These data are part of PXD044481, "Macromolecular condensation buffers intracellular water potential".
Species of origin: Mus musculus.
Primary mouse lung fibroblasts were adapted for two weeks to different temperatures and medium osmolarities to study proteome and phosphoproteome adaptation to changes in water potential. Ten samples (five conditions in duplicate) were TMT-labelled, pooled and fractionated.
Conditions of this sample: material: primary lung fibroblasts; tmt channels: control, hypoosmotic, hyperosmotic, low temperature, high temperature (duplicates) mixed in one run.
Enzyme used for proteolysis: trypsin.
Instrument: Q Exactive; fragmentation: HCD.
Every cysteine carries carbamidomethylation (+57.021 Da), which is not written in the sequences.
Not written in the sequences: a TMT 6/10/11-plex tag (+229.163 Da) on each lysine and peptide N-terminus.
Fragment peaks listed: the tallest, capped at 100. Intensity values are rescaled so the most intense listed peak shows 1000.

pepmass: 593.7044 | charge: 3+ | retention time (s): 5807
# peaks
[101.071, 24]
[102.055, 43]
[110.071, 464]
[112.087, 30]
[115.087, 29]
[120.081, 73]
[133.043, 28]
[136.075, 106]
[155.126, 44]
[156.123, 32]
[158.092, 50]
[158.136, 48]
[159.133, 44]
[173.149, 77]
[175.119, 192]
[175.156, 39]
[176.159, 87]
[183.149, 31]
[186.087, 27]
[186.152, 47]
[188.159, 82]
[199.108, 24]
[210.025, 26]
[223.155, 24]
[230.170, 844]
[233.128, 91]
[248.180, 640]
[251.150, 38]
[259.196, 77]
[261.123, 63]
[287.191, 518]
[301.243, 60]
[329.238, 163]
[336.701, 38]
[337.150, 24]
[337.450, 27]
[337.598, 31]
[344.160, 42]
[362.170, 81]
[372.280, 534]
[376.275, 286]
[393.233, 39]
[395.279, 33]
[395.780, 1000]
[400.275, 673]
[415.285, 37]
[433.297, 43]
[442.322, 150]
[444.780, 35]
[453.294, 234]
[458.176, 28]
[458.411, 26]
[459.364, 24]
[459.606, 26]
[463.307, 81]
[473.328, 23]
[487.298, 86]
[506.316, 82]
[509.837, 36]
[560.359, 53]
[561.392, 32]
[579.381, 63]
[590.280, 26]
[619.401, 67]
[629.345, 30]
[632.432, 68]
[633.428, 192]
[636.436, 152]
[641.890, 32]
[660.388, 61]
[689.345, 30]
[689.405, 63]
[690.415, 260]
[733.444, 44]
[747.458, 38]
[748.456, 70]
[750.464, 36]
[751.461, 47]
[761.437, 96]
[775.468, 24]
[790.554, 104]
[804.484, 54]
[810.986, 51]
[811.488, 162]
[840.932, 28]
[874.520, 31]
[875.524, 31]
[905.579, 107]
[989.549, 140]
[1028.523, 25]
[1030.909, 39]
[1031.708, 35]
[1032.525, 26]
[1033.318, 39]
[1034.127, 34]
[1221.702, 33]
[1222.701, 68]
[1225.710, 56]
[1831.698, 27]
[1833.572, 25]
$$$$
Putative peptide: GIPYTLN(deam)GKK - very likely; alternatively GIPYTLN(deam)KGK - long shot
Modified residues: deamidation on N7
Molecular formula: C74[13C]12H142N15[15N]3O21
Precursor mass error: +0.2 ppm
Bond coverage: 8 of 9
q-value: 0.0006
Protein's organism: Mus musculus
Precursor neutral mass: 1778.091 Da
Residues the ladder does not order: G8-K9
Explained peaks for the first candidate: 136.075 Y immonium, 230.170 cleaved tag, 233.128 internal PY-CO, 259.196 a1, 261.123 internal PY, 287.191 b1, 344.160 internal PYT-H2O, 362.170 internal PYT, 372.280 a2, 376.275 y1, 395.780 y3++, 400.275 b2, 415.285 internal GK, 444.780 y4-NH3++, 453.294 y4++, 509.837 y5++, 560.359 y6++, 590.280 internal PYTLN(deam), 641.890 y7++, 660.388 b4, 690.415 y8++, 733.444 a5, 761.437 b5, 790.554 y3, 874.520 b6, 875.524 b6 iso1, 905.579 y4, 989.549 b7